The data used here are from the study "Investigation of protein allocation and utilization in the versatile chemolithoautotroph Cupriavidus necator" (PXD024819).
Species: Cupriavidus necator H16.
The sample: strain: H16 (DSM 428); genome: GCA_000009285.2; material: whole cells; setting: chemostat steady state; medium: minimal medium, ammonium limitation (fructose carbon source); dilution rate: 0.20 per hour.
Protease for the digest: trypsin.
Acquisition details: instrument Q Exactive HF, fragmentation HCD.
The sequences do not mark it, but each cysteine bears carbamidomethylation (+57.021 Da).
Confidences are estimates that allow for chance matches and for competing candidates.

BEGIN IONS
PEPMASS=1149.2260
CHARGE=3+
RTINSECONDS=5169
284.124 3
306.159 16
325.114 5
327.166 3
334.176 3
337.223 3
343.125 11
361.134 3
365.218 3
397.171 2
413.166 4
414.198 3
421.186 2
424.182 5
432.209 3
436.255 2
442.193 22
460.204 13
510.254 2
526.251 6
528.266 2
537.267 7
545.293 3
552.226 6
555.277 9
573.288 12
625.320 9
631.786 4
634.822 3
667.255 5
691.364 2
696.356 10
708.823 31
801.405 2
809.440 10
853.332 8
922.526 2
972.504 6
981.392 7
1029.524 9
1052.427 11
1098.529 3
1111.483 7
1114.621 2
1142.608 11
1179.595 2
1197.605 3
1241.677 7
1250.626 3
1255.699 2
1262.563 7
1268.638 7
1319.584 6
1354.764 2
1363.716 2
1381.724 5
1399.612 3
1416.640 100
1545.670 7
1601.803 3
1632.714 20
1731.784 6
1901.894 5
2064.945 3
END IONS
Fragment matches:
mz,ion
1416.640,y12
708.823,y12²⁺
442.193,b5-H2O
1632.714,y14
306.159,y2
460.204,b5
573.288,b6
1052.427,y8
343.125,b4-H2O
555.277,b6-H2O
625.320,internal PADELV
853.332,y6
1268.638,b13
981.392,y7
1262.563,y10
1545.670,y13
1731.784,y15
1319.584,y11
552.226,y4
526.251,internal PADEL
667.255,y5
1381.724,b14
1901.894,y17
631.786,y10²⁺
413.166,internal PADE
1197.605,b12
432.209,a5
1250.626,b13-H2O
1601.803,b16
334.176,internal LYG
545.293,a6
1098.529,b11
284.124,internal PAD
365.218,internal PGPI
2064.945,y18
361.134,b4
1399.612,y12-NH3
436.255,internal PGPIA
421.186,y3
1179.595,b12-H2O
1363.716,b14-H2O
Best candidate: DGSTVLPADELVALYGLVSEPGPIAQWDMDMR (confident, 99%)
Molecular formula: C152H237N37O50S2 | Calculated mass: 3444.6581 Da | Bond coverage: 22 of 31 | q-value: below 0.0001 | Protein: Ferredoxin--NADP reductase 1 (H16_A1199, Q0KCD1) | Taxon: Cupriavidus necator | Order not fixed by the main ion series: D1-T4, P7-L11, P23-I24, M31-R32